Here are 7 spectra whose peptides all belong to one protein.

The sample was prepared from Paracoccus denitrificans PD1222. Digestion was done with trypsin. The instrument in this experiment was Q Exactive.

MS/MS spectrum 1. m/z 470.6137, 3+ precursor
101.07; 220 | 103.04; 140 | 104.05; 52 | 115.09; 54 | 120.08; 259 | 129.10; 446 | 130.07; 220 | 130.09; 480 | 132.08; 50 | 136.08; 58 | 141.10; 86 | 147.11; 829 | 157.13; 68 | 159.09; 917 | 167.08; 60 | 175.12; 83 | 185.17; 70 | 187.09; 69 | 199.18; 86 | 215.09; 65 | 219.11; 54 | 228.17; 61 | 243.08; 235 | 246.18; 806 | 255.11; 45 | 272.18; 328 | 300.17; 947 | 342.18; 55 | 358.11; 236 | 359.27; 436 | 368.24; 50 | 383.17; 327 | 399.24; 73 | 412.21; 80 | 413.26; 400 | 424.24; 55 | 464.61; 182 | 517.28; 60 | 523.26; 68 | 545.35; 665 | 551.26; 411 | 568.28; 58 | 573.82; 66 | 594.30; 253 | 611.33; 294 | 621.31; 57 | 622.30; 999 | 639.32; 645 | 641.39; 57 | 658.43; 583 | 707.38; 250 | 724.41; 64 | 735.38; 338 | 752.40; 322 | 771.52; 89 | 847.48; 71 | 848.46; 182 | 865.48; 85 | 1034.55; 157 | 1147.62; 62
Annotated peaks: 101.07 a1, 129.10 y1-H2O, 130.09 y1-NH3, 147.11 y1, 159.09 immonium W, 228.17 y2-H2O, 246.18 y2, 272.18 internal LW-CO, 300.17 internal LW, 359.27 y3, 383.17 b3-NH3, 399.24 internal WLV, 413.26 internal ILW, 424.24 b8-H2O 2+, 464.61 precursor-H2O 3+, 517.28 b9-H2O 2+, 545.35 y4, 551.26 b5-NH3, 568.28 b5, 573.82 b10-H2O 2+, 611.33 a6, 621.31 b6-H2O, 622.30 b6-NH3, 639.32 b6, 641.39 y11 2+, 658.43 y5, 724.41 a7, 735.38 b7-NH3, 752.40 b7, 771.52 y6, 847.48 b8-H2O, 848.46 b8-NH3, 865.48 b8, 1034.55 b9-NH3, 1147.62 b10-NH3
Rank 1: QDRPAAILWLVK - very strong

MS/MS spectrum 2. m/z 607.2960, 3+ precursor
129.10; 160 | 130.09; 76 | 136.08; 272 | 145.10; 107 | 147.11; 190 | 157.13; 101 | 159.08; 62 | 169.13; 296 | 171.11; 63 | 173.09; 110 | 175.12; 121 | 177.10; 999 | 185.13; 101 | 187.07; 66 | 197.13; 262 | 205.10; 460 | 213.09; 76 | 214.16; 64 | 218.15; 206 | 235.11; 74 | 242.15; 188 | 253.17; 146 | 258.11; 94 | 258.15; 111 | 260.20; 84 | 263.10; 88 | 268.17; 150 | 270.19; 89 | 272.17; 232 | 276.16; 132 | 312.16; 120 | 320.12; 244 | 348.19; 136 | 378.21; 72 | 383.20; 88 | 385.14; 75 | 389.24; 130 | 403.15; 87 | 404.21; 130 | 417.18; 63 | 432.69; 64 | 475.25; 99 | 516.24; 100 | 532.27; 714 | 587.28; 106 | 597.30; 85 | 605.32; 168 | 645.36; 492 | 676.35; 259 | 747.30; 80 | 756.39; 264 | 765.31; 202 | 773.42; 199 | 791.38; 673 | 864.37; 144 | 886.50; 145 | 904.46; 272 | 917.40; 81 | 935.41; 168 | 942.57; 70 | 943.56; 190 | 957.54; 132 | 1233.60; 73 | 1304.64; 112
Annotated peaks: 129.10 y1-H2O, 130.09 y1-NH3, 147.11 y1, 177.10 a2, 205.10 b2, 258.15 y2-H2O, 268.17 internal PVA, 276.16 y2, 312.16 internal DPV, 320.12 b3, 383.20 internal DPVA, 389.24 y3, 403.15 internal DASE, 417.18 b4, 516.24 b5, 587.28 b6, 597.30 internal PVASNQ, 605.32 y5, 676.35 y6, 791.38 y7, 904.46 y8, 1233.60 y11, 1304.64 y12
Rank 1: GFDPVASNQLDASEIEK - very strong
Further peaks fit a co-eluting peptide: TAEQDGYVALQLGAGEAK, charge 3, m/z 607.64; its peaks: 173.09 b2, 218.15 y2, 404.21 y4, 475.25 y5, 532.27 y6, 645.36 y7, 765.31 b7, 773.42 y8, 864.37 b8, 886.50 y9, 935.41 b9, 957.54 y10

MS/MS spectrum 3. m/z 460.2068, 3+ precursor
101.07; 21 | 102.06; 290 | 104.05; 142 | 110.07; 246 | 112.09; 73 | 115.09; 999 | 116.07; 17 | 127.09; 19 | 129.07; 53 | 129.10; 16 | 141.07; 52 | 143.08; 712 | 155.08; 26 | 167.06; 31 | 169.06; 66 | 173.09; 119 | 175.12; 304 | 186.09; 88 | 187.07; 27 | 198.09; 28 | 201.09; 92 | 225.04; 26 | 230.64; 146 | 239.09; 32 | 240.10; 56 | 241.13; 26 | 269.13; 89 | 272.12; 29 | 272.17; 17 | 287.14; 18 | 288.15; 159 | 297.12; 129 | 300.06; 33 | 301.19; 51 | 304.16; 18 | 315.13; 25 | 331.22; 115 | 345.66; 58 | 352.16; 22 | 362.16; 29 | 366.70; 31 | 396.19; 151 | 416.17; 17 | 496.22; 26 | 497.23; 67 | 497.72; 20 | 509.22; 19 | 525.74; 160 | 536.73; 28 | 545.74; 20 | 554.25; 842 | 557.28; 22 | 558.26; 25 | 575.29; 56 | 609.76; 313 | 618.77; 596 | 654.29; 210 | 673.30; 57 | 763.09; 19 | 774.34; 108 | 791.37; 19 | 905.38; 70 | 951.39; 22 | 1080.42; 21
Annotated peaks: 101.07 internal GA-CO, 102.06 immonium E, 104.05 immonium M, 112.09 immonium R-NH3, 115.09 a2, 129.07 internal GA, 143.08 b2, 169.06 internal EG-H2O, 173.09 internal AE-CO, 175.12 y1, 186.09 internal GGA, 187.07 internal EG, 201.09 internal AE, 230.64 y3 2+, 272.12 b3, 288.15 y4 2+, 315.13 internal AEGG, 331.22 y2, 345.66 y5 2+, 396.19 y6 2+, 497.23 y8 2+, 525.74 y9 2+, 545.74 y10-NH3 2+, 554.25 y10 2+, 557.28 y4-H2O, 558.26 y4-NH3, 575.29 y4, 609.76 y11-H2O 2+, 618.77 y11 2+, 654.29 y12 2+, 673.30 y5-NH3, 774.34 y6-NH3, 791.37 y6, 905.38 y7-NH3
Rank 1: AAEGGAMTDDERR - very strong

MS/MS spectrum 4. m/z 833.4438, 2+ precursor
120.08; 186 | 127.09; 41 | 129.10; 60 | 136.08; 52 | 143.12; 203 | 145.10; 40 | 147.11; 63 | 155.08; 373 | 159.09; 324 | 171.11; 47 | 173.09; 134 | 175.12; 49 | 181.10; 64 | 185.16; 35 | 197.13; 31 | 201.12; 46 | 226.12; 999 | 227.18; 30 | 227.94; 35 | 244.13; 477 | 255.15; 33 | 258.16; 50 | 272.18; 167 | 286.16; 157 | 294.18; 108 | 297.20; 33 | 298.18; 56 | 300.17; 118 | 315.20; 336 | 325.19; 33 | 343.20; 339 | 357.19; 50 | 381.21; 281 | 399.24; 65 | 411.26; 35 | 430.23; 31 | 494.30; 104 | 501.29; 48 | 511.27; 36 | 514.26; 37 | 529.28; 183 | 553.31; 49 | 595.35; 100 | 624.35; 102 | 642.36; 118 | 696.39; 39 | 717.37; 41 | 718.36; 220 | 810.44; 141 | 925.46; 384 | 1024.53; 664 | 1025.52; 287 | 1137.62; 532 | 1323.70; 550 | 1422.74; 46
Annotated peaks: 120.08 immonium F, 129.10 y1-H2O, 143.12 internal AV-CO, 145.10 a2, 147.11 y1, 155.08 b2-H2O, 159.09 immonium W, 171.11 internal AV, 173.09 b2, 201.12 internal LS, 226.12 b3-H2O, 244.13 b3, 258.16 internal VW-CO, 272.18 internal WL-CO, 286.16 internal VW, 294.18 y2, 300.17 internal WL, 315.20 a4, 325.19 b4-H2O, 343.20 b4, 357.19 internal AVW, 381.21 y3, 399.24 internal VWL, 430.23 internal NTTL, 494.30 y4, 501.29 a5, 511.27 b5-H2O, 514.26 internal WLVD, 529.28 b5, 595.35 y5, 624.35 b6-H2O, 642.36 b6, 696.39 y6, 810.44 y7, 925.46 y8, 1024.53 y9, 1137.62 y10, 1323.70 y11
Rank 1: ATAVWLVDNTTLSFK - very strong

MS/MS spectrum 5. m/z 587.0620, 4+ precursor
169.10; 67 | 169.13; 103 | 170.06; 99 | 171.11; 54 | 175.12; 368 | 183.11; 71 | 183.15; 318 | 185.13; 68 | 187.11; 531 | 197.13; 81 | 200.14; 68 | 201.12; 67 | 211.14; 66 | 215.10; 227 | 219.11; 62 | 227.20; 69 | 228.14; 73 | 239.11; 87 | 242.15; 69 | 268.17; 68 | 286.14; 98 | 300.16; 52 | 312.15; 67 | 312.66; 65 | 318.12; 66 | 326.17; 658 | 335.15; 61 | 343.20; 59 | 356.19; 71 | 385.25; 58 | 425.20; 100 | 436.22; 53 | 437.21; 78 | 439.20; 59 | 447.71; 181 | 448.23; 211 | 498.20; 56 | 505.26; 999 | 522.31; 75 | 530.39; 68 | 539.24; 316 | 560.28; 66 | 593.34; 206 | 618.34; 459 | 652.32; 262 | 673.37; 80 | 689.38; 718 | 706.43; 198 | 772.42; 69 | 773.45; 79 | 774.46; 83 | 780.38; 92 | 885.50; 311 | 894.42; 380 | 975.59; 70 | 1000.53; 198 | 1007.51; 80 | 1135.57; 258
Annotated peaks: 169.13 internal PV-CO, 171.11 internal VA, 175.12 y1, 183.15 internal PI-CO, 185.13 internal AL, 197.13 internal PV, 200.14 internal NI-CO, 211.14 internal PI, 228.14 internal NI, 239.11 b2, 242.15 internal IQ, 268.17 internal PVA, 312.15 internal DPV, 318.12 y2-NH3, 326.17 internal PID, 335.15 y2, 356.19 internal NIQ, 425.20 b3, 439.20 b7-NH3 2+, 447.71 b7 2+, 448.23 y3, 505.26 y4, 539.24 b4, 618.34 y5, 652.32 b5, 689.38 y6, 780.38 b6, 885.50 y8, 894.42 b7, 1000.53 y9, 1007.51 b8, 1135.57 b9
Rank 1: THWNIQNIQPIDPVALGLC[+57.0215]R - very strong

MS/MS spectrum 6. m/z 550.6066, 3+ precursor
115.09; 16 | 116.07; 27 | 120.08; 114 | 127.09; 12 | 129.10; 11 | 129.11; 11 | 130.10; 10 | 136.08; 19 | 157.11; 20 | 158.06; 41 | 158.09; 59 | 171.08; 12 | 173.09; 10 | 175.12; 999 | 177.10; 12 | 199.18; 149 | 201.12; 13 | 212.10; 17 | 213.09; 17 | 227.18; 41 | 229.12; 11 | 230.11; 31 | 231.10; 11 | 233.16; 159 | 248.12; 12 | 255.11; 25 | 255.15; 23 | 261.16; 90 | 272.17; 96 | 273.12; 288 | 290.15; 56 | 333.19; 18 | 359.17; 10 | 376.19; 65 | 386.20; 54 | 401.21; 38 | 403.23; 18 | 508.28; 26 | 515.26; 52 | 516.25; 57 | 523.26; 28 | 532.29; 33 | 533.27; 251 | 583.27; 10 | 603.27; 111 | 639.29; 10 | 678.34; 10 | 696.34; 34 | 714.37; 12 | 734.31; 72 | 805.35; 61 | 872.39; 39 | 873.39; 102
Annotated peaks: 129.11 immonium R, 157.11 y1-H2O, 158.09 y1-NH3, 175.12 y1, 199.18 a2, 201.12 internal LS, 213.09 internal TE-H2O, 227.18 b2, 231.10 internal TE, 255.15 y2-NH3, 272.17 y2, 401.21 y3, 516.25 y4, 603.27 y5, 714.37 b7-H2O, 734.31 y6, 805.35 y7
Rank 1: LLSTETSLAMSDEPR - very strong

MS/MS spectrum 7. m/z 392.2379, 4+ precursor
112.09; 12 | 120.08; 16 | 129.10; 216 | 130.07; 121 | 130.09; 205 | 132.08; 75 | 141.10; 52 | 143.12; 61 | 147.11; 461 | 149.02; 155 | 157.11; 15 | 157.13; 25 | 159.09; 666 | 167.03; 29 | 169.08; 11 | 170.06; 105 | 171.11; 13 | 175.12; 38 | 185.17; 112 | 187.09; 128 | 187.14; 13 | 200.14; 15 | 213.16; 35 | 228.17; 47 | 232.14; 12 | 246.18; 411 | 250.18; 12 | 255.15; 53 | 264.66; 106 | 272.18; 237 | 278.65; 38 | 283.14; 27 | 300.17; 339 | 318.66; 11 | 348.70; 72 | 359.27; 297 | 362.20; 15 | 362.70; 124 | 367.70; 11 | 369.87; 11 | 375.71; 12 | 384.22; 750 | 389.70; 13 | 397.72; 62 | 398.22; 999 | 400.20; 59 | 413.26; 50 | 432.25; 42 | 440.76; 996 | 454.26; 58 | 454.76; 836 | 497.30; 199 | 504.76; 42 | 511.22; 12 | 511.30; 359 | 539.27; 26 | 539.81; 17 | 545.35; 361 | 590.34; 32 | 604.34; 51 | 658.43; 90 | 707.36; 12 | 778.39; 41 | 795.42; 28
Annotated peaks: 112.09 immonium R-NH3, 129.10 y1-H2O, 130.09 y1-NH3, 147.11 y1, 159.09 immonium W, 185.17 internal LV-CO, 213.16 internal LV, 228.17 y2-H2O, 246.18 y2, 264.66 y4-NH3 2+, 272.18 internal LW-CO, 278.65 b4 2+, 300.17 internal LW, 318.66 b5-NH3 2+, 359.27 y3, 362.70 b6 2+, 389.70 b7-NH3 2+, 398.22 b7 2+, 400.20 b3, 413.26 internal ILW, 454.76 b8 2+, 511.30 b9 2+, 539.27 b4-NH3, 545.35 y4, 604.34 b10 2+, 658.43 y5, 707.36 b6-NH3, 778.39 b7-NH3, 795.42 b7
Rank 1: RQDRPAAILWLVK - very strong

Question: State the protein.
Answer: DUF1013 domain-containing protein (Pden_2258, A1B4A6).

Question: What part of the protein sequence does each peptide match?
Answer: ATAVWLVDNTTLSFK (9-23), GFDPVASNQLDASEIEK (50-66), RQDRPAAILWLVK (100-112), QDRPAAILWLVK (101-112), THWNIQNIQPIDPVALGLCR (140-159), AAEGGAMTDDERR (175-187), LLSTETSLAMSDEPR (189-203).

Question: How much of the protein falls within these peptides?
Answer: 93 of its 248 residues (38%).